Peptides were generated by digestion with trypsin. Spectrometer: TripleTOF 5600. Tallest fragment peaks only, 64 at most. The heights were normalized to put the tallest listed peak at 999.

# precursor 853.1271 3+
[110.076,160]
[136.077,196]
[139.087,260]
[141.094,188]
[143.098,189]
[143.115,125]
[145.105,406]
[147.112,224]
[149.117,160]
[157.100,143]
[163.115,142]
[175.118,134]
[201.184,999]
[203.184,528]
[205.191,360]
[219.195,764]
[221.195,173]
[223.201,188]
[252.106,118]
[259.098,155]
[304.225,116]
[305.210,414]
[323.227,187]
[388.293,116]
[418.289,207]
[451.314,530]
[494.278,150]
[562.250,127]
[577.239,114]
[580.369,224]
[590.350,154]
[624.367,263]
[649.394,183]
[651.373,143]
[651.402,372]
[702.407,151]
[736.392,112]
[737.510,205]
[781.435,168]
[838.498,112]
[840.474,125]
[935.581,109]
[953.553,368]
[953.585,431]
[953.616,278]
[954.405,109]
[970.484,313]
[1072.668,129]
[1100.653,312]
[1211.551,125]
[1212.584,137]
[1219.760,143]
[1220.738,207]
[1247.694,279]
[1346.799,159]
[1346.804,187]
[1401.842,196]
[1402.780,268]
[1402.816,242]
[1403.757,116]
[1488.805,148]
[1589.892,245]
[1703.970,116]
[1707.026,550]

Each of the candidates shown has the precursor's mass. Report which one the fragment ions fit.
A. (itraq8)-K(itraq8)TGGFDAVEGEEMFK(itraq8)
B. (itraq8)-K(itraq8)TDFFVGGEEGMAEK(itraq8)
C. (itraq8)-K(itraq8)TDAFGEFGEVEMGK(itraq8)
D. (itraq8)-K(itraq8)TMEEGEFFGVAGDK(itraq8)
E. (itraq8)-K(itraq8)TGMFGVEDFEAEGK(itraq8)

B, namely (itraq8)-K(itraq8)TDFFVGGEEGMAEK(itraq8).

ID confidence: 99%
What each peak is:
* 305.210 = cleaved tag
* 451.314 = y1
* 580.369 = y2
* 624.367 = b5++
* 651.402 = y3
* 702.407 = b7++
* 737.510 = b1
* 935.581 = b3-H2O
* 953.585 = b3
* 1072.668 = a4
* 1100.653 = b4
* 1346.799 = b6
* 1589.892 = b9